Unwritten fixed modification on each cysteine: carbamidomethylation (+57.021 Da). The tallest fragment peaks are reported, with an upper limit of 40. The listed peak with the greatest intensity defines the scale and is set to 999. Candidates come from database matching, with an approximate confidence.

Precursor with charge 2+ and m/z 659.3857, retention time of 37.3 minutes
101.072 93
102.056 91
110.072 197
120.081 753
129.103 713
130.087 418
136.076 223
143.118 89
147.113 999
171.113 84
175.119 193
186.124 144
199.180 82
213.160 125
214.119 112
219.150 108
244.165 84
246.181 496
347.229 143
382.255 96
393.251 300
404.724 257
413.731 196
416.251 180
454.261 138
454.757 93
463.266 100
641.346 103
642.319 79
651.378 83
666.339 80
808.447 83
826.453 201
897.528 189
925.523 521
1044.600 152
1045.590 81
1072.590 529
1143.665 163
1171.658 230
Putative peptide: LRQINNSVFVK
Assignment confidence: 90%
Competing matches: none
PTMs: none; Chemical formula: C59H100N18O16; Calculated monoisotopic mass: 1316.7565 Da; Precursor error: +0.3 ppm; Matched intensity: 74%; Bond coverage: 4 of 10; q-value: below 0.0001; Protein match: 60S ribosomal protein L7 (Esi_0103_0025, D8LCF0); Residues: 113-123; Order taken from the database: L1-S7
Annotated peaks:
101.072 93 Imm-Q
102.056 91 unknown
110.072 197 unknown
120.081 753 Imm-F
129.103 713 y(1)-H2O
130.087 418 y(1)-NH3
136.076 223 unknown
143.118 89 unknown
147.113 999 y(1)
171.113 84 unknown
175.119 193 unknown
186.124 144 unknown
199.180 82 unknown
213.160 125 unknown
214.119 112 unknown
219.150 108 unknown
244.165 84 unknown
246.181 496 y(2)
347.229 143 unknown
382.255 96 unknown
393.251 300 y(3)
404.724 257 b(7)-H2O^2
413.731 196 b(7)^2
416.251 180 unknown
454.261 138 b(8)-H2O^2
454.757 93 b(8)-NH3^2
463.266 100 b(8)^2
641.346 103 unknown
642.319 79 unknown
651.378 83 unknown
666.339 80 unknown
808.447 83 b(7)-H2O
826.453 201 b(7)
897.528 189 a(8)
925.523 521 b(8)
1044.600 152 a(9)
1045.590 81 unknown
1072.590 529 b(9)
1143.665 163 a(10)
1171.658 230 b(10)

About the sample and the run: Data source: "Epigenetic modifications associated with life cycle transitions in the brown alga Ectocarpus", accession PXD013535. The sample was sourced from Ectocarpus siliculosus. Conditions of this sample: strain: Ec32; material: histones from isolated nuclei; extract: acid-extracted histones, SDS-PAGE gel band, protease digest. Proteins were digested with trypsin. The mass spectrometer used was Q Exactive HF-X, with HCD as the fragmentation method.